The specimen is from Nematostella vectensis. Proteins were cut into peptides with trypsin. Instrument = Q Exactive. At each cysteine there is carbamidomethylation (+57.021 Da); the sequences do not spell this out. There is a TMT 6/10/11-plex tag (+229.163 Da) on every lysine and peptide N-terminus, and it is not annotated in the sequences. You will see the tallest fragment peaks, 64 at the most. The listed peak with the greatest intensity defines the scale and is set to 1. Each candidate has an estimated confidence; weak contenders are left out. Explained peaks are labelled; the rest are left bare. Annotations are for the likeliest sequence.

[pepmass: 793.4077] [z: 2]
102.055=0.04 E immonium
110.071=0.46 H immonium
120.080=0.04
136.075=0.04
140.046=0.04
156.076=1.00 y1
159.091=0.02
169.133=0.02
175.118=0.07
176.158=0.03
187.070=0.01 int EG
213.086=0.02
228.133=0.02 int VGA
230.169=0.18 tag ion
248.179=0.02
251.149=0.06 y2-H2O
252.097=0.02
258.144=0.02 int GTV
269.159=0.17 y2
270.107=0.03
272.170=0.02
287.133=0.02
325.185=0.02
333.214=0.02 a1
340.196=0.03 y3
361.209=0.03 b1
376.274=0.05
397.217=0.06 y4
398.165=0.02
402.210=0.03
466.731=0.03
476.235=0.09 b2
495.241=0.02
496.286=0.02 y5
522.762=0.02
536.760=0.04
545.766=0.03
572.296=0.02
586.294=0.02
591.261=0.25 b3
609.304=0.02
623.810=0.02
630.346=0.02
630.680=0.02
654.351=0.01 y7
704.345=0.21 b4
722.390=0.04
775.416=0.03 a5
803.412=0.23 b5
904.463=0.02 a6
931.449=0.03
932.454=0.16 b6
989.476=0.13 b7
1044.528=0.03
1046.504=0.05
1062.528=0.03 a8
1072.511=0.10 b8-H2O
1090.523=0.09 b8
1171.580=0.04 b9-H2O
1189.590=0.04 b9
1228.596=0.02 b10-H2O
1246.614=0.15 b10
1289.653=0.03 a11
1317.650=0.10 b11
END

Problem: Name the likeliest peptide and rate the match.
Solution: MDDIVEGTVGALH
Estimated confidence: 99%

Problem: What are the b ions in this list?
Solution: b1, b2, b3, b4, b5, b6, b7, b8, b9, b10 and b11.

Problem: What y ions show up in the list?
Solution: y1, y2, y3, y4, y5 and y7.

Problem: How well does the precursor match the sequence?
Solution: By calculation the m/z is 793.4083, which means an error of -0.8 ppm.